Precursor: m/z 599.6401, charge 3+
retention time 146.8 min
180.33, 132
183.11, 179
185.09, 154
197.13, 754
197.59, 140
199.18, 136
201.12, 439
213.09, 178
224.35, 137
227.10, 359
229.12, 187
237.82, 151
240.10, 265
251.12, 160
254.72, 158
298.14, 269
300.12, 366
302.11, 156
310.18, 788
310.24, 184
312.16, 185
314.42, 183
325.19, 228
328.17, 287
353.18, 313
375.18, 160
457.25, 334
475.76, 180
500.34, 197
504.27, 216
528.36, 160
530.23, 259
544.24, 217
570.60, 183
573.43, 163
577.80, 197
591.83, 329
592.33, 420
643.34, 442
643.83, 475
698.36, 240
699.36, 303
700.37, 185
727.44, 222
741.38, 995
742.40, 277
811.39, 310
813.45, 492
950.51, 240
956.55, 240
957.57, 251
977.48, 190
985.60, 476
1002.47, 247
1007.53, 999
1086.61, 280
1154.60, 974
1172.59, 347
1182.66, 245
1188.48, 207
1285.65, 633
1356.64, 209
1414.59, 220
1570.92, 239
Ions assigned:
y9	1007.53
y13(2+)	741.38
y10	1154.60
y2	310.18
y11	1285.65
y7	813.45
y5	643.34
b2	201.12
internal-SDP	300.12
y3	457.25
internal-PVM	328.17
b3-H2O	298.14
y8	950.51
y9(2+)	504.27
y10(2+)	577.80
internal-DPV	312.16
y8(2+)	475.76
b2-H2O	183.11
Ranked matches:
1) ISDPVMFGHAVSVFYK, 0.99
Modifications: none | Formula: C85H125N19O22S | Mass error: +1.0 ppm | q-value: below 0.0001 | Precursor neutral mass: 1795.898 Da | Order not fixed by the main ion series: I1-S2, P4-V5, A10-V11, S12-V13, Y15-K16

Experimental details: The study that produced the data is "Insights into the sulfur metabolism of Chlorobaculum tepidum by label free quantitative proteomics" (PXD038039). Origin (species): Chlorobaculum tepidum TLS. Recorded for this sample: material: whole cell lysate; time: 40 hours post incubation. Digest: trypsin. How were the ions fragmented? By HCD.